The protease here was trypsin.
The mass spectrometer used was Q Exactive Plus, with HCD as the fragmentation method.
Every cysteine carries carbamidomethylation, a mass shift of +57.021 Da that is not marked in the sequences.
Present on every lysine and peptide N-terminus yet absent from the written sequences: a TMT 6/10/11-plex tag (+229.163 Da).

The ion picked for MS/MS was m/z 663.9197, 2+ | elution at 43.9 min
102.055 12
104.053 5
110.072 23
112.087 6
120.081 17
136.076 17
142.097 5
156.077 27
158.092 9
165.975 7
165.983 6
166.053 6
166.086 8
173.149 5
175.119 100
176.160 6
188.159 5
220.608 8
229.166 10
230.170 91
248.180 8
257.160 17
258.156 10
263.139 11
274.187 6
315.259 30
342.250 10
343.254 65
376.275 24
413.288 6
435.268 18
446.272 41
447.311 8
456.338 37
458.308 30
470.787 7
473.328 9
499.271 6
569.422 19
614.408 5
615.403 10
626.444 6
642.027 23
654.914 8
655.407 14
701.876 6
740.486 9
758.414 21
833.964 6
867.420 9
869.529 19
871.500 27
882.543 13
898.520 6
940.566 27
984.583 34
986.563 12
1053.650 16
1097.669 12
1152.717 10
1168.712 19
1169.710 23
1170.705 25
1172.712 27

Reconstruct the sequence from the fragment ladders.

With a charge of 2+, the precursor at m/z 663.9197 amounts to 1325.825 Da as a neutral molecule.

The y-ion series, read from the C-terminus, with a start of 19.018 (water plus a proton):
y1 175.119: +156.101 = R
y2 274.187: +99.068 = V
y4 458.308: +184.121 = maybe A + L/I; order not shown
y 758.414: +300.106 = maybe H + Y, or N + W; order not shown
y 871.500: +113.086 = L/I
y 984.583: +113.083 = L/I
Subtract the last y ion from the whole peptide (MH+): 342.25 = L/I with the terminal +229.16

With a proton (1.007) as the starting point, the b ladder from the N-terminus reads:
b1 343.254: +342.247 = L/I with the terminal +229.16
b2 456.338: +113.084 = L/I
b3 569.422: +113.084 = L/I
b4 626.444: +57.022 = G
b5 740.486: +114.042 = N
b6 869.529: +129.043 = E
b7 940.566: +71.037 = A
b8 1053.650: +113.084 = L/I
b9 1152.717: +99.067 = V
Subtracting water and the last b ion from MH+: 156.10 = R

The peptide in the match is LLLGNEAIVR, at 1325.823 Da by calculation. Caveat: nothing in these steps tells L from I.

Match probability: 99%
Fragment matches:
| m/z | ion |
|---|---|
| 175.119 | y1 +R |
| 274.187 | y2 +V |
| 458.308 | y4 +AI |
| 758.414 | y7 +GNE |
| 871.500 | y8 +L |
| 984.583 | y9 +L |
| 343.254 | b1 +L |
| 456.338 | b2 +L |
| 569.422 | b3 +L |
| 626.444 | b4 +G |
| 740.486 | b5 +N |
| 869.529 | b6 +E |
| 940.566 | b7 +A |
| 1053.650 | b8 +I |
| 1152.717 | b9 +V |
| 158.092 | y1-NH3 |
| 257.160 | y2-NH3 |
| 315.259 | a1 |
| 654.914 | precursor-H2O++ |
| 655.407 | precursor-NH3++ |
| 102.055 | immonium E |
| 112.087 | immonium R-NH3 |
| 230.170 | cleaved tag |